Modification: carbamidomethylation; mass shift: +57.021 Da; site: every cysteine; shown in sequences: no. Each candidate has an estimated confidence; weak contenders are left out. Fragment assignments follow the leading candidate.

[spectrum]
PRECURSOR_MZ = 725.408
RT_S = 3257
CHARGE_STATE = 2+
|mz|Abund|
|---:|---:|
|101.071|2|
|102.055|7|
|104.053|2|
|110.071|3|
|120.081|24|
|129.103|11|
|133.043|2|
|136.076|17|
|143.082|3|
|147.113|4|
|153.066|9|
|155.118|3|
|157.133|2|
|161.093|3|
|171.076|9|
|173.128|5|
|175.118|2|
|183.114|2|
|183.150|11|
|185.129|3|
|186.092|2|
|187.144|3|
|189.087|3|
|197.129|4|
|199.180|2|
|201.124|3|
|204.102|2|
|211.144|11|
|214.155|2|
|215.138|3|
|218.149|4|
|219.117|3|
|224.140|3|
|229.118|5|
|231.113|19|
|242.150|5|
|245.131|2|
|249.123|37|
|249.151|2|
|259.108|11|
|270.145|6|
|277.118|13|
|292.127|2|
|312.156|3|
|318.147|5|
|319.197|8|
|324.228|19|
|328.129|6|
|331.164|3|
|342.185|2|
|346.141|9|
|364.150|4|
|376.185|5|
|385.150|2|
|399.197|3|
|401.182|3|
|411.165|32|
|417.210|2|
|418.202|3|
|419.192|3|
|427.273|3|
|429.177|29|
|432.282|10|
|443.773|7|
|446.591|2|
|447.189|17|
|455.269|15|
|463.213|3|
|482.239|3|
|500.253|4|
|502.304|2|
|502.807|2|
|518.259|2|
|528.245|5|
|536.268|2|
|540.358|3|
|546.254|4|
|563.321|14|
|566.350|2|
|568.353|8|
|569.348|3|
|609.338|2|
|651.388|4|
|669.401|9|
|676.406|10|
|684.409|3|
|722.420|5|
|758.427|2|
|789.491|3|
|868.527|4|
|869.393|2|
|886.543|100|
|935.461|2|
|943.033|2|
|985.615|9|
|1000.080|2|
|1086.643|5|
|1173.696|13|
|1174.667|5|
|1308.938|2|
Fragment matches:
147.11 y1
218.15 y2
319.20 y3
432.28 y4
563.32 y5
676.41 y6
789.49 y7
886.54 y8
443.77 y8^2
985.62 y9
1173.70 y11
277.12 b2
364.15 b3
129.10 y1-H2O
201.12 y2-NH3
868.53 y8-H2O
259.11 b2-H2O
346.14 b3-H2O
447.19 b4-H2O
546.25 b5-H2O
102.06 a1
249.12 a2
161.09 int ST-CO
171.08 int ST-H2O
183.15 int PI-CO
187.14 int LT-CO
189.09 int ST
197.13 int VP
211.14 int PI
215.14 int LT
245.13 int IM
324.23 int PII
455.27 int PIIM
568.35 int PIIML
669.40 int PIIMLT
104.05 M immonium
120.08 F immonium
Proposed peptides:
* EFSTVPIIMLTAK (prob. 99%)
PTMs: none; Share of listed intensity explained: 60%; Bond coverage: 11 of 12; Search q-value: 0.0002; Protein's organism: Anaerostipes caccae; Neutral mass: 1448.801 Da; Residues whose order the peaks leave open: E1-F2

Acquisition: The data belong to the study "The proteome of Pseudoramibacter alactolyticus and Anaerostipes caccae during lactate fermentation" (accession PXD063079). Organisms in this study: Anaerostipes caccae and Pseudoramibacter alactolyticus. The sample: material: cells; time: mid-exponential phase. Peptides were produced with trypsin as the protease. Instrument = Q Exactive; fragmentation = HCD.